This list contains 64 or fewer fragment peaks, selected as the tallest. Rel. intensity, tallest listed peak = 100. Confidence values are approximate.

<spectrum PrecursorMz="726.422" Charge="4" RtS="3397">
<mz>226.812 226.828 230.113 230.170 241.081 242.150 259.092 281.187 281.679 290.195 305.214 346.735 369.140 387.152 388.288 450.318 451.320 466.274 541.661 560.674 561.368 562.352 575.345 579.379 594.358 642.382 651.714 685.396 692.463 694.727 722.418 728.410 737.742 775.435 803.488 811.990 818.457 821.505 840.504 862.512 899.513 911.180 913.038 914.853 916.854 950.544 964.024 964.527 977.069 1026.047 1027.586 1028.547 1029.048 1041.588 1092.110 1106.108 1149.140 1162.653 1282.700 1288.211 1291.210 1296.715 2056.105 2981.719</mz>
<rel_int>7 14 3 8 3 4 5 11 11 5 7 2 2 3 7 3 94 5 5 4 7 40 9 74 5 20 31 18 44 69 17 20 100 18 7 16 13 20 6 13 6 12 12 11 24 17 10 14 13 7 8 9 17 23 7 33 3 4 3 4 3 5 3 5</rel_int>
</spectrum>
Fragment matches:
internal-TQ: 230.113
internal-EE-H2O: 241.081
internal-LQ: 242.150
internal-EE: 259.092
y(2)-NH3^2: 281.679
y(2)^2: 290.195
tag ion: 305.214
y(3)^2: 346.735
internal-QEE-H2O: 369.140
internal-QEE: 387.152
y(1): 451.320
b(7)^3: 466.274
b(9)^3: 541.661
y(2)-H2O: 561.368
y(2)-NH3: 562.352
b(10)^3: 575.345
y(2): 579.379
b(12)^3: 651.714
y(3): 692.463
b(13)^3: 694.727
b(14)^3: 737.742
b(15)^3: 775.435
y(4)-H2O: 803.488
b(9)^2: 811.990
y(11)^2: 818.457
y(4): 821.505
b(10)^2: 862.512
b(11)^2: 913.038
y(5): 950.544
b(12)^2: 977.069
b(13)^2: 1041.588
b(14)^2: 1106.108
b(15)^2: 1162.653
Peptide call: (tmtpro)-SGTRK(tmtpro)EELLTTQEELQK(tmtpro)
Estimated confidence: 99%
Mods: a TMTpro tag on the N-terminus, a TMTpro tag on K5 and a TMTpro tag on K17; Chemical formula: C107[13C]21H219N27[15N]6O41; Theoretical neutral mass: 2901.6593 Da; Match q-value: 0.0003; Observed mass: 2901.659 Da; Residues the ladder does not order: S1-E6

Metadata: Peptides were produced with trypsin as the protease. Data were collected on Orbitrap Fusion Lumos.